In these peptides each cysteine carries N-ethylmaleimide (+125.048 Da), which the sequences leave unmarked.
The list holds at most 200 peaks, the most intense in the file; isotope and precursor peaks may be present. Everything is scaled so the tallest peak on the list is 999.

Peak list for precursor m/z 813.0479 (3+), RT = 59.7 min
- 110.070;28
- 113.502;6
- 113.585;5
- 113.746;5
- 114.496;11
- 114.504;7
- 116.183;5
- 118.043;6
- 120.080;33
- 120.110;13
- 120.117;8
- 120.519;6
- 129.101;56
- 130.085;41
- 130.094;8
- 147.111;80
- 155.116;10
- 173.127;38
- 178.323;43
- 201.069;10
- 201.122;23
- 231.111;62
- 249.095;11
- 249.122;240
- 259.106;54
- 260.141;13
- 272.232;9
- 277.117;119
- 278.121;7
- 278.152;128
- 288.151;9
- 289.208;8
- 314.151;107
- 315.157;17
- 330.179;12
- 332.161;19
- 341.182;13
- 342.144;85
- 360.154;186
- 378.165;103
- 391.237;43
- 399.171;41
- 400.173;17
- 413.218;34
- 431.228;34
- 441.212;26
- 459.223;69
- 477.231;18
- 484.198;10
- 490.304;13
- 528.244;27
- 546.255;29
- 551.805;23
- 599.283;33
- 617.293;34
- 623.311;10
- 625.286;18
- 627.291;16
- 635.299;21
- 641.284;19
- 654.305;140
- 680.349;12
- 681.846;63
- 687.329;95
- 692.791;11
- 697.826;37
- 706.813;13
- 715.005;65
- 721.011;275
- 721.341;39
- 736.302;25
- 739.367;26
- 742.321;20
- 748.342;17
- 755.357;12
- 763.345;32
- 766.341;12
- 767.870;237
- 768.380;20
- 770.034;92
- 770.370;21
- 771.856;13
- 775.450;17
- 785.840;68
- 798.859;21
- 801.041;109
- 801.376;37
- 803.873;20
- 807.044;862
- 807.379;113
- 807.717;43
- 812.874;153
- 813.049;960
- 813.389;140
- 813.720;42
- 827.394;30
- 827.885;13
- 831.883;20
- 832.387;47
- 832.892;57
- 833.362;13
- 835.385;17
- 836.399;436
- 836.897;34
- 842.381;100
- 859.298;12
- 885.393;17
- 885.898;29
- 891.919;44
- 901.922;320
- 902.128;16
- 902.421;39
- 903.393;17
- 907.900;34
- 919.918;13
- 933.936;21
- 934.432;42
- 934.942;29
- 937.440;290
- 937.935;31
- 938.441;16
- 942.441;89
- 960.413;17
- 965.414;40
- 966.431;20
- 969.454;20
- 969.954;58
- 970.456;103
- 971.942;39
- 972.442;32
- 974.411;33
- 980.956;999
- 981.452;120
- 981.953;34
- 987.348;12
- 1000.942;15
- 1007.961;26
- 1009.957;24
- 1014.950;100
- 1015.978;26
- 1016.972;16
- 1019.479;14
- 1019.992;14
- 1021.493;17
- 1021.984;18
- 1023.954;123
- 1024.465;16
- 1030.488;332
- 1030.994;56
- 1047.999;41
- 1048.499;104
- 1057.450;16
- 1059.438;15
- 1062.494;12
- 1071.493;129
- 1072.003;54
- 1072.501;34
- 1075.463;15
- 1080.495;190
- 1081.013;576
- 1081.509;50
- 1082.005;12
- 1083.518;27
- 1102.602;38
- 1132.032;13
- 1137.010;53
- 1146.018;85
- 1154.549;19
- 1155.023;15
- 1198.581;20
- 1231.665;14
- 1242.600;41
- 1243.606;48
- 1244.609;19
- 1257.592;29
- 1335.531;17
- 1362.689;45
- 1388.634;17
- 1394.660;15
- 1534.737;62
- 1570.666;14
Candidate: EFTVSAMHGDMEQAQREVIMK (firm, 99%)
PTMs: none; Molecular formula: C102H165N29O34S3; Mass error: -0.7 ppm; Explained intensity: 75%; Backbone bonds with an ion: 16 of 20
Explained peaks: {"110.070": "Imm-H", "120.080": "Imm-F", "129.101": "y1-H2O", "130.085": "y1-NH3", "147.111": "y1", "173.127": "TV-CO internal", "201.122": "TV internal", "249.122": "a2", "259.106": "b2-H2O", "260.141": "y2-H2O", "277.117": "b2", "278.121": "b2 13C", "278.152": "y2", "360.154": "b3-H2O", "378.165": "b3", "391.237": "y3", "459.223": "b4-H2O", "477.231": "b4", "490.304": "y4", "546.255": "b5-H2O", "551.805": "y9++", "617.293": "b6-H2O", "635.299": "b6", "681.846": "y11++", "687.329": "y18+++", "721.011": "y19+++", "721.341": "y19+++ 13C", "739.367": "y12++", "748.342": "b7-H2O", "766.341": "b7", "767.870": "y13++", "770.034": "y20+++", "770.370": "y20+++ 13C", "775.450": "y6", "807.044": "precursor-H2O+++", "807.379": "precursor-H2O+++ 13C", "807.717": "precursor-H2O+++ 13C2", "813.049": "precursor+++", "813.389": "precursor+++ 13C", "813.720": "precursor+++ 13C2", "827.394": "y14-H2O++", "827.885": "y14-NH3++", "836.399": "y14++", "836.897": "y14++ 13C", "885.393": "b8-H2O", "901.922": "y15++", "902.421": "y15++ 13C", "903.393": "b8", "937.440": "y16++", "937.935": "y16++ 13C", "938.441": "y16++ 13C2", "960.413": "b9", "965.414": "b17-H2O++", "971.942": "y17-H2O++", "972.442": "y17-H2O++ 13C", "974.411": "b17++", "980.956": "y17++", "981.452": "y17++ 13C", "981.953": "y17++ 13C2", "1014.950": "b18-H2O++", "1021.493": "y18-H2O++", "1023.954": "b18++", "1024.465": "b18++ 13C", "1030.488": "y18++", "1030.994": "y18++ 13C", "1057.450": "b10-H2O", "1071.493": "b19-H2O++", "1072.003": "b19-H2O++ 13C", "1072.501": "b19-H2O++ 13C2", "1080.495": "b19++", "1081.013": "y19++", "1081.509": "y19++ 13C", "1082.005": "y19++ 13C2", "1102.602": "y9", "1137.010": "b20-H2O++", "1146.018": "b20++", "1154.549": "y20++", "1335.531": "b12", "1362.689": "y11", "1534.737": "y13"}

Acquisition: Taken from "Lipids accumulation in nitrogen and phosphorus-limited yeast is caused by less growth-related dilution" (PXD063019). Organisms in this study: Yarrowia lipolytica and Rhodotorula toruloides. Experimental condition: strain: IFO0880; material: cells; method: label-free data-dependent acquisition, Orbitrap Fusion Lumos. Protein cleavage by trypsin. The peptide ions were fragmented by HCD.